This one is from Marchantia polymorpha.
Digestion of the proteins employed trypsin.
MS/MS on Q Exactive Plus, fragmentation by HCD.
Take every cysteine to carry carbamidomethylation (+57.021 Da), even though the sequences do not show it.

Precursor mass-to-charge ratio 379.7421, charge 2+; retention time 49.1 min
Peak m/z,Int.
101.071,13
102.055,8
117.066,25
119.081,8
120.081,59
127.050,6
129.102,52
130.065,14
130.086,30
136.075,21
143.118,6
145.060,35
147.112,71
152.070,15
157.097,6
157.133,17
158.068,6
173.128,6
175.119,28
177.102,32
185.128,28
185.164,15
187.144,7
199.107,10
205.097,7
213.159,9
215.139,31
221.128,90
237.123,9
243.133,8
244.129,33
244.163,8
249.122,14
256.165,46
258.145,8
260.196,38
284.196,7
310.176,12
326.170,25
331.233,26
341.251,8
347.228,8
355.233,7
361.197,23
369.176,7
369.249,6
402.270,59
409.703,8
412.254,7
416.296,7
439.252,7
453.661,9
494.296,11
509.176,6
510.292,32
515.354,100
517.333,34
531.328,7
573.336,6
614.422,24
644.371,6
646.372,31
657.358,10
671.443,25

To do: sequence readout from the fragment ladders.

The precursor is at m/z 379.7421, its charge is 2+, and its neutral mass is 757.470 Da.

Here is the y series, read from the C-terminus and starting from water plus a proton (19.018):
y1 147.112: +128.094 = K
y2 260.196: +113.084 = L/I
y3 331.233: +71.037 = A
y4 402.270: +71.037 = A
y5 515.354: +113.084 = L/I
y6 614.422: +99.068 = V
y7 671.443: +57.021 = G
End of the y ladder to MH+: 87.03 = S

Take a proton (1.007) as the start and read the b series from the N-terminus:
b2 145.060: +144.053 = perhaps G + S (order unknown)
b3 244.129: +99.069 = V

The matched peptide reads SGVLAALK and has a calculated mass of 757.470 Da. The masses do not tell L from I, so that choice is not read from the ladders.

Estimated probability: 0.99
Peaks accounted for: 117.066 -> a2, 127.050 -> b2-H2O, 129.102 -> y1-H2O, 130.086 -> y1-NH3, 145.060 -> b2, 147.112 -> y1, 244.129 -> b3, 256.165 -> int(LAA), 260.196 -> y2, 284.196 -> int(VLA), 331.233 -> y3, 355.233 -> int(VLAA), 369.249 -> int(LAAL), 402.270 -> y4, 515.354 -> y5, 614.422 -> y6, 671.443 -> y7